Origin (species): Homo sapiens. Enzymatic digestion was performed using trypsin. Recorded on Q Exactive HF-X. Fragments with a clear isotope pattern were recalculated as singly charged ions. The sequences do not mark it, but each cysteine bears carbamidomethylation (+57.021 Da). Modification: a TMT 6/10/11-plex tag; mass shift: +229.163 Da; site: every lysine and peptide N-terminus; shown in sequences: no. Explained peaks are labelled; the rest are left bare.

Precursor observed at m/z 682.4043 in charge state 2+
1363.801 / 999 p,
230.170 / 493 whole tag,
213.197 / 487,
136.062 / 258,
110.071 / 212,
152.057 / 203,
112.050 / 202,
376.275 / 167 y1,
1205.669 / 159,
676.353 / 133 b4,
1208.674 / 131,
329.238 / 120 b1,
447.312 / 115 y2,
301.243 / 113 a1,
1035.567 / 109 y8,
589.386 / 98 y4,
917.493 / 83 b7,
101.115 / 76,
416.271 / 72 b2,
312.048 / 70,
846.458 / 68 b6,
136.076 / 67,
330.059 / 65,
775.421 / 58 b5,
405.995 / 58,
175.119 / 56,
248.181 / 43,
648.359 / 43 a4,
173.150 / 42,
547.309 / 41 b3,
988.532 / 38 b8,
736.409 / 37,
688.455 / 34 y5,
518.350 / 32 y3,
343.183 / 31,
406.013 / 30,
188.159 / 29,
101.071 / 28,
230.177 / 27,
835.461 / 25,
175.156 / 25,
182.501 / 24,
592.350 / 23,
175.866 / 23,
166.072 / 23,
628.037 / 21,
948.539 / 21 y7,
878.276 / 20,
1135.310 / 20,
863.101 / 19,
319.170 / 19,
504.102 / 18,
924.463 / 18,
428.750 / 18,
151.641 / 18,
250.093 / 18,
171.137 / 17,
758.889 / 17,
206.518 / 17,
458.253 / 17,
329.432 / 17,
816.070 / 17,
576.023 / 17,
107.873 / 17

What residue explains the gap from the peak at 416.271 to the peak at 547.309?
Taking the difference yields 131.038, in agreement with methionine (M), residue mass 131.040.

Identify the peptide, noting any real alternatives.
VSMEVAAAK (0.99)

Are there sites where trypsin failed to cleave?
None were missed.